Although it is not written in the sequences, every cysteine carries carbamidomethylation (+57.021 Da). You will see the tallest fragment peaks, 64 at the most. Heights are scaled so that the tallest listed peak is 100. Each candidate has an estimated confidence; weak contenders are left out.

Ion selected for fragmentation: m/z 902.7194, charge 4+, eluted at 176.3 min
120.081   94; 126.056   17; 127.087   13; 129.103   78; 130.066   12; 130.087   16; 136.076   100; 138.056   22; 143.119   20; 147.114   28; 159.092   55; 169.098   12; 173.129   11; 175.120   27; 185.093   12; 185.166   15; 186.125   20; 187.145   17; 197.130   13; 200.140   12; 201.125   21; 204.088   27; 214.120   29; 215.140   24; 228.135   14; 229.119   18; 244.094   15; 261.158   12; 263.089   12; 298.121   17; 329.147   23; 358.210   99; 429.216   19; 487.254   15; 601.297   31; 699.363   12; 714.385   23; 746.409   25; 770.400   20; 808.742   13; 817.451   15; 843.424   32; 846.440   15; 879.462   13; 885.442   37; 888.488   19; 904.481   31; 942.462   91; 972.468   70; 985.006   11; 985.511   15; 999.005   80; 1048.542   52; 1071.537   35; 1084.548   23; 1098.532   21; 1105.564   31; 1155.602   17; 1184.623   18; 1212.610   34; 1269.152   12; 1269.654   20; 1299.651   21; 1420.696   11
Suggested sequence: TLGCRPIASLDHFTAENLVNVDLVEEINEPGGK
Estimated confidence: near certain, 99%
Mods: only the fixed ones
Chemical formula: C156H251N43O53S
Theoretical neutral mass: 3606.7988 Da
Precursor error: +13.8 ppm
Share of listed intensity explained: 68%
Cleavages seen: 18 of 32
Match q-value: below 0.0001
Protein: T-complex protein 1 subunit delta (692795, Q2F6C4)
Order taken from the database: T1-L2, G3-D11, H12-E16
Peak labels:
120.081   94 immonium F; 126.056   17 unassigned; 127.087   13 unassigned; 129.103   78 y1-H2O+; 130.066   12 unassigned; 130.087   16 y1-NH3+; 136.076   100 unassigned; 138.056   22 unassigned; 143.119   20 unassigned; 147.114   28 y1+; 159.092   55 unassigned; 169.098   12 unassigned; 173.129   11 internal-SL-CO; 175.120   27 unassigned; 185.093   12 unassigned; 185.166   15 unassigned; 186.125   20 y2-H2O+; 187.145   17 a2+; 197.130   13 b2-H2O+; 200.140   12 internal-NL-CO; 201.125   21 internal-SL; 204.088   27 unassigned; 214.120   29 internal-VN; 215.140   24 b2+; 228.135   14 internal-NL; 229.119   18 internal-LD; 244.094   15 internal-EN; 261.158   12 y3+; 263.089   12 unassigned; 298.121   17 unassigned; 329.147   23 internal-NVD; 358.210   99 y4+; 429.216   19 unassigned; 487.254   15 y5+; 601.297   31 y6+; 699.363   12 b19+++; 714.385   23 y7+; 746.409   25 unassigned; 770.400   20 b21+++; 808.742   13 b22+++; 817.451   15 unassigned; 843.424   32 y8+; 846.440   15 b23+++; 879.462   13 b24+++; 885.442   37 b16++; 888.488   19 unassigned; 904.481   31 unassigned; 942.462   91 b17++; 972.468   70 y9+; 985.006   11 unassigned; 985.511   15 unassigned; 999.005   80 b18++; 1048.542   52 b19++; 1071.537   35 y10+; 1084.548   23 unassigned; 1098.532   21 unassigned; 1105.564   31 b20++; 1155.602   17 unassigned; 1184.623   18 b11+; 1212.610   34 b22++; 1269.152   12 b23++; 1269.654   20 b23++ iso1; 1299.651   21 y12+; 1420.696   11 unassigned

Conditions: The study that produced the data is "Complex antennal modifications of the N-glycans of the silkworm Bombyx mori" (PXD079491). The sample originates from Bombyx mori. Recorded for this sample: extract: HILIC glycopeptide enrichment, trypsin in-solution digest. The peptides come from proteins digested with trypsin. Measured on Q Exactive HF (HCD).